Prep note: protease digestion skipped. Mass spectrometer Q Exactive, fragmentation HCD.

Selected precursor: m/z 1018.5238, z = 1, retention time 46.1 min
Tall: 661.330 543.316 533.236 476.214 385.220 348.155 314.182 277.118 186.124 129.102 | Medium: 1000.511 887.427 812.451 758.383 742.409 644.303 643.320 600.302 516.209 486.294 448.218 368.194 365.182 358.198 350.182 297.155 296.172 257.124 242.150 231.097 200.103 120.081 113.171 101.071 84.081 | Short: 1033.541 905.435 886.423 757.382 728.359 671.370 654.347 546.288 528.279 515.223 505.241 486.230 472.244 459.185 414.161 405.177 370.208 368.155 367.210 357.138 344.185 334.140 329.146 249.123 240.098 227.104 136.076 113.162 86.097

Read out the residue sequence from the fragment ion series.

The 1+ precursor at m/z 1018.5238 corresponds to a neutral mass of 1017.517 Da.

y series, C-terminal residue first, counted from water plus a proton (19.018):
y? 358.198: +339.180 = a stretch of undetermined residues
y? 486.294: +128.096 = K
y? 543.316: +57.022 = G
y? 671.370: +128.054 = Q
y? 742.409: +71.039 = A
Gap from the last y ion to MH+: 276.11 = possibly E + F

b ladder, read from the N-terminal end, beginning with a proton (1.007):
b2 277.118: +276.111 = possibly E + F
b3 348.155: +71.037 = A
b4 476.214: +128.059 = Q
b5 533.236: +57.022 = G
b6 661.330: +128.094 = K
b7 758.383: +97.053 = P
b8 887.427: +129.044 = E
From the last b ion up to MH+ less water: 113.09 = L/I

Combined: (276.111 Da)AQGKPEL. These steps give only the mass of each gap. Mass does not tell L from I, so L stands for either.

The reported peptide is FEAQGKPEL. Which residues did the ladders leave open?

FE accounts for the 276.111 gap (calc. 276.111).
Calculated mass 1017.513 Da; observed 1017.517 Da.

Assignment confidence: high, 99%
Labelled peaks: 661.330 [b6] | 476.214 [b4] | 277.118 [b2] | 533.236 [b5] | 314.182 [int(QGK)] | 348.155 [b3] | 186.124 [int(GK)] | 385.220 [int(AQGK)] | 543.316 [y5] | 742.409 [y7] | 200.103 [int(AQ)] | 257.124 [int(AQG)] | 887.427 [b8] | 358.198 [y3] | 644.303 [b6-NH3] | 486.294 [y4] | 1000.511 [prec-H2O] | 643.320 [b6-H2O] | 101.071 [immonium Q] | 758.383 [b7] | 516.209 [b5-NH3] | 84.081 [immonium K-NH3] | 448.218 [a4] | 120.081 [immonium F] | 249.123 [a2] | 505.241 [a5] | 671.370 [y6] | 86.097 [immonium L/I] | 515.223 [b5-H2O] | 654.347 [y6-NH3] | 329.146 [int(EAQ)] | 459.185 [b4-NH3] | 227.104 [int(PE)]